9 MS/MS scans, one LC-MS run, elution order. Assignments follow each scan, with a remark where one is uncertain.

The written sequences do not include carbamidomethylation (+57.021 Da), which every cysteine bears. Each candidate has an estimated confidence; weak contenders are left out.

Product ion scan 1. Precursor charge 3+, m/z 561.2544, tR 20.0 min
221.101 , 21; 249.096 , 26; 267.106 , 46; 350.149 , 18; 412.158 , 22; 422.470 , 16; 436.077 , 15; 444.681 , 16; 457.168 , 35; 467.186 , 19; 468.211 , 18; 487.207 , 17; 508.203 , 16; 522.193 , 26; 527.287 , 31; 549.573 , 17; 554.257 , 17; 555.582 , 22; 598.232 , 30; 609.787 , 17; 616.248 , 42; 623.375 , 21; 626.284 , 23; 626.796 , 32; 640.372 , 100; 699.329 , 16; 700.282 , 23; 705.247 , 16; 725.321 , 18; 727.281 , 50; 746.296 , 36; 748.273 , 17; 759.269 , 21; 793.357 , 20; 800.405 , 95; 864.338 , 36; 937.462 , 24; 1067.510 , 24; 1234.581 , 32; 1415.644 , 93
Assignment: EHYWEHCLVSGHK
Posterior probability: 0.99
Chemical formula: C75H104N22O21S
Calculated monoisotopic mass: 1680.7467 Da
Mass error: -3.2 ppm
Explained intensity: 62%
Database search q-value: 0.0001
Annotation: 640.372 y6 | 800.405 y7 | 1415.644 y11 | 727.281 b5-H2O | 267.106 b2 | 616.248 b4 | 864.338 b6-H2O | 626.796 y10^2 | 1234.581 y10-H2O | 527.287 y5 | 598.232 b4-H2O | 249.096 b2-H2O | 937.462 y8 | 412.158 b3-H2O | 555.582 parent-NH3^3 | 350.149 int. YW | 487.207 int. HYW | 699.329 y11-H2O^2

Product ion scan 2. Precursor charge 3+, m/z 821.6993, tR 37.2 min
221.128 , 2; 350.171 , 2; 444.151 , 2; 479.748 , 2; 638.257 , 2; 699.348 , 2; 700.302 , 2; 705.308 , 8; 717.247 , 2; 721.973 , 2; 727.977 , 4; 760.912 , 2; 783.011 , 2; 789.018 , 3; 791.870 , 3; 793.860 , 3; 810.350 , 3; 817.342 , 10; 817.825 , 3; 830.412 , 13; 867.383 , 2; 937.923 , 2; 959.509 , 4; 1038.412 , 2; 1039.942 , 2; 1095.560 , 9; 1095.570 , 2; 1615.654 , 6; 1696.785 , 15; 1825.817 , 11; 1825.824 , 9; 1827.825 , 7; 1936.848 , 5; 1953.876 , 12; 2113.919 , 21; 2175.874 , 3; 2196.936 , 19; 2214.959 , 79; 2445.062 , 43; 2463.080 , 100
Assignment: TFTCQENGEWDHKPVCGEIR
Posterior probability: 0.90
Chemical formula: C104H155N31O35S2
Calculated monoisotopic mass: 2462.0743 Da
Mass error: +0.7 ppm
Explained intensity: 73%
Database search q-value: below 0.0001
Protein: E-selectin-like (LOC109079627, A0A9Q9VPI6)
Protein positions: 66-85
Annotation: 2463.080 parent | 2214.959 y18 | 2113.919 y17 | 2196.936 y18-H2O | 1696.785 y14 | 830.412 y7 | 1953.876 y16 | 817.342 b13^2 | 1825.824 y15 | 705.308 y17^3 | 1615.654 b13-H2O | 1936.848 y16-NH3 | 2175.874 b18 | 791.870 y13^2 | 221.128 a2 | 638.257 b5 | 350.171 b3 | 1095.570 y9

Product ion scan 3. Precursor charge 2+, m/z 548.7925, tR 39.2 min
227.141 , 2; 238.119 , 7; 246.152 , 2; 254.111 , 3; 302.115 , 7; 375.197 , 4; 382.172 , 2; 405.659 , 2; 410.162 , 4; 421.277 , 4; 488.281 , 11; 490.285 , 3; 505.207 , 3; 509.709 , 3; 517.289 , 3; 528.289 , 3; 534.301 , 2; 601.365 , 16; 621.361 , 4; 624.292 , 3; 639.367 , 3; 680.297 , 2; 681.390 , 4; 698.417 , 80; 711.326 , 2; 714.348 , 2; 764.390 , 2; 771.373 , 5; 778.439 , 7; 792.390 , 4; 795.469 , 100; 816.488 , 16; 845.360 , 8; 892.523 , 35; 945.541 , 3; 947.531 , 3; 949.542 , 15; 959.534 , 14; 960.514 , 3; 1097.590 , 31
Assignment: M(ox)GPPPLLEAR
Posterior probability: 0.99
Chemical formula: C48H81N13O14S
Calculated monoisotopic mass: 1095.5747 Da
Mass error: -3.8 ppm
Explained intensity: 69%
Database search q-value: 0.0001
Protein: Complement component c3b, tandem duplicate 2 (LOC109047018, A0A8C2FSH7)
Protein positions: 786-795
Annotation: 795.469 y7 | 698.417 y6 | 892.523 y8 | 601.365 y5 | 949.542 y9 | 488.281 y4 | 302.115 b3 | 238.119 b3-CH4SO | 778.439 y7-NH3 | 621.361 int. PPLLEA | 681.390 y6-NH3 | 421.277 int. PPLL | 375.197 y3 | 246.152 y2

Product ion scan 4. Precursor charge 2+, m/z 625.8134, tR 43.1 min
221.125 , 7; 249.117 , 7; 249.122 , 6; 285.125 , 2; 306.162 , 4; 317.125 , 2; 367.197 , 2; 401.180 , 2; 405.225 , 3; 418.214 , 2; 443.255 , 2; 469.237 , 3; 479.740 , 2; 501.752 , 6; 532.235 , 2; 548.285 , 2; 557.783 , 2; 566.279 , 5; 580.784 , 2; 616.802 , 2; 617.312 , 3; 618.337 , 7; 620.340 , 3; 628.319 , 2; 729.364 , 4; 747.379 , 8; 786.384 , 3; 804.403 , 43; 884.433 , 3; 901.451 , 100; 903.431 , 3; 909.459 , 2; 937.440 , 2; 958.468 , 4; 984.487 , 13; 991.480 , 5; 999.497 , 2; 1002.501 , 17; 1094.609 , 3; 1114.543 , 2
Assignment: TFTPGENVVMR
Posterior probability: 0.99
Chemical formula: C54H87N15O17S
Calculated monoisotopic mass: 1249.6125 Da
Mass error: -0.2 ppm
Explained intensity: 79%
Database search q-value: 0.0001
Annotation: 901.451 y8 | 804.403 y7 | 1002.501 y9 | 984.487 y9-H2O | 747.379 y6 | 618.337 y5 | 221.125 a2 | 249.122 b2 | 501.752 y9^2 | 566.279 y10-H2O^2 | 306.162 y2 | 729.364 y6-H2O | 405.225 y3 | 884.433 y8-NH3 | 786.384 y7-H2O | 616.802 parent-H2O^2

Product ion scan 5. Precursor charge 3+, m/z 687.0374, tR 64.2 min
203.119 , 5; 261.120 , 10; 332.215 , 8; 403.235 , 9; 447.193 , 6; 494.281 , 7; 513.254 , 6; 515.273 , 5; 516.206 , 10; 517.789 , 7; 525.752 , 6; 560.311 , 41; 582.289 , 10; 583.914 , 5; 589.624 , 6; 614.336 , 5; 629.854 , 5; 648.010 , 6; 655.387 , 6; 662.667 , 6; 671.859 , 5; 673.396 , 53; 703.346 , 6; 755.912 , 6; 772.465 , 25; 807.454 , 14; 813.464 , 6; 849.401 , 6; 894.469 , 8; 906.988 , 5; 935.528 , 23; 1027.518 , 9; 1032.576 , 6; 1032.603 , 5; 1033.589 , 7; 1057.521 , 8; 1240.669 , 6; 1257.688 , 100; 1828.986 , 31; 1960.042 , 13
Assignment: VMSELNKPGAPYVLSLANR
Posterior probability: 0.99
Chemical formula: C91H151N25O27S
Calculated monoisotopic mass: 2058.0932 Da
Mass error: -1.4 ppm
Explained intensity: 63%
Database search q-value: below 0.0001
Protein: Serpin domain-containing protein (A0A8C2CTU4)
Protein positions: 80-98
Annotation: 1257.688 y12 | 673.396 y6 | 560.311 y5 | 1828.986 y17 | 772.465 y7 | 935.528 y8 | 1960.042 y18 | 1027.518 b10 | 1240.669 y12-NH3 | 655.387 y6-H2O | 1032.576 y9 | 447.193 b4 | 203.119 a2

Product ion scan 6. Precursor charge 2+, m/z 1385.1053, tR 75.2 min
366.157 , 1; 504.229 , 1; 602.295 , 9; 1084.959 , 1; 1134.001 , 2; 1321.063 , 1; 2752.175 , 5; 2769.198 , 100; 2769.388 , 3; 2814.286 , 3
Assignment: NSMAVVPNNSSMGLPNPCPDDYSFR
Posterior probability: 0.60
Close rivals: another sequence or form (prob. 0.40)
Annotation: 2769.198 parent | 602.295 b6 | 1134.001 y20^2

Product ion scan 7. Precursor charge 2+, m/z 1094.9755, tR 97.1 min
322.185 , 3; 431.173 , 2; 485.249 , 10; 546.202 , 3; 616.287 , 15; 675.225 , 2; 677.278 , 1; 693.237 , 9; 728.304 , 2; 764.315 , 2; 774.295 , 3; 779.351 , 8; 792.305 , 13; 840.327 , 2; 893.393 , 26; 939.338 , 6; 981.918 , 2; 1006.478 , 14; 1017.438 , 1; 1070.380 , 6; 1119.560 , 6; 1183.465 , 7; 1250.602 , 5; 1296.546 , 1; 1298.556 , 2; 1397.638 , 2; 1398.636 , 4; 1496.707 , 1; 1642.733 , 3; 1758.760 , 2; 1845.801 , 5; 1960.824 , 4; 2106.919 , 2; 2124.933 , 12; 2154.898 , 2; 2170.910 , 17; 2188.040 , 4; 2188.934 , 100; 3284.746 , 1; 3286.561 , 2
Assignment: DLDSDM(ox)VM(ox)MLINYMYFR
Posterior probability: 0.99
Chemical formula: C95H145N21O30S4
Calculated monoisotopic mass: 2187.9349 Da
Mass error: +0.7 ppm
Explained intensity: 82%
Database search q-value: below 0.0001
Annotation: 2188.934 parent | 893.393 y6 | 616.287 y4 | 1006.478 y7 | 792.305 b7 | 485.249 y3 | 693.237 b6 | 779.351 y5 | 1183.465 b10 | 1119.560 y8 | 939.338 b8 | 1070.380 b9 | 1845.801 y14 | 1250.602 y9 | 1960.824 y15 | 546.202 b5 | 774.295 b7-H2O | 322.185 y2 | 675.225 b6-H2O | 1758.760 y13 | 764.315 a7 | 1397.638 y10 | 728.304 b7-CH4SO | 431.173 b4 | 1496.707 y11 | 1296.546 b11

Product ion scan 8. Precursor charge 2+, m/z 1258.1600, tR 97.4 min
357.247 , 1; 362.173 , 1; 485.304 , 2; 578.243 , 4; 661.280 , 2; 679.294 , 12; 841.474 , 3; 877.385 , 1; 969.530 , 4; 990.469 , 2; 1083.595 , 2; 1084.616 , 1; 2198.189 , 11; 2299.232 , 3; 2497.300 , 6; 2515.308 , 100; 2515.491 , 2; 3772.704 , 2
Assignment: TDTPYTPTLSELIIENIEQPLK
Posterior probability: 0.90
Chemical formula: C113H183N25O39
Calculated monoisotopic mass: 2514.3105 Da
Mass error: -2.0 ppm
Explained intensity: 92%
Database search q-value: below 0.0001
Annotation: 2515.308 parent | 679.294 b6 | 2198.189 y19 | 969.530 y17^2 | 578.243 b5 | 2299.232 y20 | 841.474 y7 | 661.280 b6-H2O | 1083.595 y9 | 990.469 b9 | 485.304 y4 | 357.247 y3 | 877.385 b8

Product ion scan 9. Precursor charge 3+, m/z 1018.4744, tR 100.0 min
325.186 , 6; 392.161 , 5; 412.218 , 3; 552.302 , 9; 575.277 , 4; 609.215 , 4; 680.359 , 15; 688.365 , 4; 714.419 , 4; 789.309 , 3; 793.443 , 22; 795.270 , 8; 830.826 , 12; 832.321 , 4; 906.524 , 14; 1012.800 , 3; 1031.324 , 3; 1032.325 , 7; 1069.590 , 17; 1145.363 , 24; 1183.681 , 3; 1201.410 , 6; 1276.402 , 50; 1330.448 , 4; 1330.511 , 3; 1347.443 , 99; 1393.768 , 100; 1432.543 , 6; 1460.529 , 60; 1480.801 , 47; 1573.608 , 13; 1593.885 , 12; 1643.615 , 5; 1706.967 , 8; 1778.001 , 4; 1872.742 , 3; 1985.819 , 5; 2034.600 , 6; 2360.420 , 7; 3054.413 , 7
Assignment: LSGCM(ox)VTEEGCGYLSAALSSNLIAFCVK
Posterior probability: 0.60
Close rivals: another sequence or form (prob. 0.40)
Annotation: 1393.768 y13 | 1480.801 y14 | 1593.885 y15

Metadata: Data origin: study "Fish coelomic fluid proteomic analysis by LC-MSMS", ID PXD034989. Proteins were proteolysed with trypsin. The spectra were recorded on timsTOF Pro.